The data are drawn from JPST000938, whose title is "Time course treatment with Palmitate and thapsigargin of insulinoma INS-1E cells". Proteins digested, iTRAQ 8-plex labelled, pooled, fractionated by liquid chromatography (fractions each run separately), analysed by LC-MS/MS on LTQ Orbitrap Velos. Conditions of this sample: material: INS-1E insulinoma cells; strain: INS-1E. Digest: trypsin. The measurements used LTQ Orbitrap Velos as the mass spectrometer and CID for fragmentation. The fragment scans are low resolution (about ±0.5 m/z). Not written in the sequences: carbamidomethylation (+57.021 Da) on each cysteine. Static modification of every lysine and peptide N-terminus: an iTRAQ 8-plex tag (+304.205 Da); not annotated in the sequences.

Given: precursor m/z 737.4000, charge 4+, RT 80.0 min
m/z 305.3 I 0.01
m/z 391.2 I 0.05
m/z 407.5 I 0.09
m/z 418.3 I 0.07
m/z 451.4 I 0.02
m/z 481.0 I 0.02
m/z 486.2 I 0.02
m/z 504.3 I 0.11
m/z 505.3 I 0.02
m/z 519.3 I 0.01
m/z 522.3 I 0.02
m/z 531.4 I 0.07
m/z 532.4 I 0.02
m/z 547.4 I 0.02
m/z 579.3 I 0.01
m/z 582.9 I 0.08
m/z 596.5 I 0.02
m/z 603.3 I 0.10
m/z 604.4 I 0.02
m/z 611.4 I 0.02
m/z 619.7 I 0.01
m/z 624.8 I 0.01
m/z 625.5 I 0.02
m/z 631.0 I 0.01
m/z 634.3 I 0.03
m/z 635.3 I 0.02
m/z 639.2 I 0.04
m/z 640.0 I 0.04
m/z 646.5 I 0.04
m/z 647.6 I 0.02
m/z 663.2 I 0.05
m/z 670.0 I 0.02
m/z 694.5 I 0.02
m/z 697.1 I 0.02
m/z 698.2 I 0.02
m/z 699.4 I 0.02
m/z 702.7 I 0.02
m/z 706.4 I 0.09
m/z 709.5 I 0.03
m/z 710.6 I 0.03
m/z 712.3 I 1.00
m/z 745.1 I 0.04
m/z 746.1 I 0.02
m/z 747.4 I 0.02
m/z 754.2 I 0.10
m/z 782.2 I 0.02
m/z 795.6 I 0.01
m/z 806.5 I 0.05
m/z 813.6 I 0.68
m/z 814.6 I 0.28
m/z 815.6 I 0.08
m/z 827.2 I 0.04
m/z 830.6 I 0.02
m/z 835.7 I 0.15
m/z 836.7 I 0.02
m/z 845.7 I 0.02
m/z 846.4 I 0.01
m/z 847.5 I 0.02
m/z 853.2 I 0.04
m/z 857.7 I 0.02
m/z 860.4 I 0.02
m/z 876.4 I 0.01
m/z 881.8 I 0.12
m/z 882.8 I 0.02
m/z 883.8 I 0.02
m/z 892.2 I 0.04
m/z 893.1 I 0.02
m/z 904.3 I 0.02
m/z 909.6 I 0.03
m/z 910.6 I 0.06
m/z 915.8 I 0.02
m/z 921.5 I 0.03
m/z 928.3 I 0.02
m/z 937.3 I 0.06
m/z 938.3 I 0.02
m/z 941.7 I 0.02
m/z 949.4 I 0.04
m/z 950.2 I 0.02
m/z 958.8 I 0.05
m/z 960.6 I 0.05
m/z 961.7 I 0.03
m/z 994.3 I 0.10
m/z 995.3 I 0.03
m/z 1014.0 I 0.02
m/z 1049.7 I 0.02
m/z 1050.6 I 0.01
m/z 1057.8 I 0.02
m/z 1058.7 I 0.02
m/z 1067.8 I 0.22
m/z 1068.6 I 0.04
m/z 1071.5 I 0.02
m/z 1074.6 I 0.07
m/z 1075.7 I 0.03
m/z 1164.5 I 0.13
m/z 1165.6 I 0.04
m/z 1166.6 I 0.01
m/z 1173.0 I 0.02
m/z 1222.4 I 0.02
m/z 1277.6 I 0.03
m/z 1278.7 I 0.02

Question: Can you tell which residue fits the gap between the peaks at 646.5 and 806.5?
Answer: Delta = 160.0; match: cysteine (C) with carbamidomethylation (residue mass 160.0).

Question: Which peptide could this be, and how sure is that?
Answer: LLDCDQDLYKNFPLVISER
Certainty: near certain, 99%

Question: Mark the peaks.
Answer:
391.2 → y3
407.5 → y7 2+
418.3 → b1
504.3 → y4
505.3 → y4 M+1
531.4 → b2
532.4 → b2 M+1
603.3 → y5
604.4 → y5 M+1
646.5 → b3
647.6 → b3 M+1
754.2 → y10 2+
806.5 → b4
813.6 → y7
814.6 → y7 M+1
835.7 → y11 2+
892.2 → y12 2+
921.5 → b5
960.6 → y8
961.7 → y8 M+1
994.3 → b11 2+
1067.8 → b12 2+
1074.6 → y9
1075.7 → y9 M+1
1164.5 → b7
1165.6 → b7 M+1
1277.6 → b8

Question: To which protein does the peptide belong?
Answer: G protein-coupled receptor kinase (rCG_21634, A6J244, Rattus norvegicus), residues 401 to 419.

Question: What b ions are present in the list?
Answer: b1, b2, b3, b4, b5, b7, b8, b11 and b12.

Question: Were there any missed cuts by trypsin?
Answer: 1 (after K10).